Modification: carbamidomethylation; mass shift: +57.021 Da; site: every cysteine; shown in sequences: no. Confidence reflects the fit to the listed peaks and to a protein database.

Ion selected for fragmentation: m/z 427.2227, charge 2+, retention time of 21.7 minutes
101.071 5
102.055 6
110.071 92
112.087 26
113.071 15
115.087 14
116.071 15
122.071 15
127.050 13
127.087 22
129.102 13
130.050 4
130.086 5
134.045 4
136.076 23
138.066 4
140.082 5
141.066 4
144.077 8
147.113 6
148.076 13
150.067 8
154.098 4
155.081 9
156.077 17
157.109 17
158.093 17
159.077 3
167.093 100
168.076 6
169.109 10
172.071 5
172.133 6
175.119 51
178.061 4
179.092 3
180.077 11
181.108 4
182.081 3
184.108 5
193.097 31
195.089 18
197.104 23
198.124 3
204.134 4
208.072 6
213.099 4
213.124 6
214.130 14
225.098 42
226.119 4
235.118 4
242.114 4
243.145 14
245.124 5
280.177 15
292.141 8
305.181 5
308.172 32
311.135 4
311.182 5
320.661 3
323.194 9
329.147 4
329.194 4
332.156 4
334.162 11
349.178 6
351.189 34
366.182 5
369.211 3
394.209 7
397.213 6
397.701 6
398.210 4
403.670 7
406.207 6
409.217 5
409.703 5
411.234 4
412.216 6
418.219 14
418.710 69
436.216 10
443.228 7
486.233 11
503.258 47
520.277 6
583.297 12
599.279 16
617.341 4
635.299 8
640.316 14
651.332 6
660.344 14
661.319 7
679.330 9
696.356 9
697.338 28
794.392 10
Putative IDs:
1. RGHPGSSR	secure, 99%
PTMs: none; Chemical formula: C33H56N16O11; Calculated mass: 852.4314 Da; Intensity explained: 42%; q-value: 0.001; Protein match: Filaggrin (FLG, P20930); Protein's organism: Homo sapiens; Observed mass: 852.431 Da; Termini: one end was not made by the enzyme
Peak assignments:
110.071: imm(H)
112.087: imm(R-NH3)
157.109: y(1)-H2O
158.093: y(1)-NH3
175.119: y(1)
197.104: b(2)-NH3
214.130: b(2)
242.114: int PGS
245.124: y(2)-NH3
292.141: int GHP
320.661: y(6)^2
323.194: a(3)
329.147: int PGSS
332.156: y(3)-NH3
334.162: b(3)-NH3
351.189: b(3)
406.207: y(4)
418.219: precursor-H2O^2
418.710: precursor-NH3^2
486.233: y(5)-NH3
503.258: y(5)
640.316: y(6)
651.332: a(7)
661.319: b(7)-H2O
679.330: b(7)
697.338: y(7)

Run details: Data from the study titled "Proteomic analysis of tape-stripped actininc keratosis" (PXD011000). The sample was taken from Homo sapiens. Enzyme used for proteolysis: trypsin. Tandem mass spectra were obtained on Q Exactive by means of HCD fragmentation.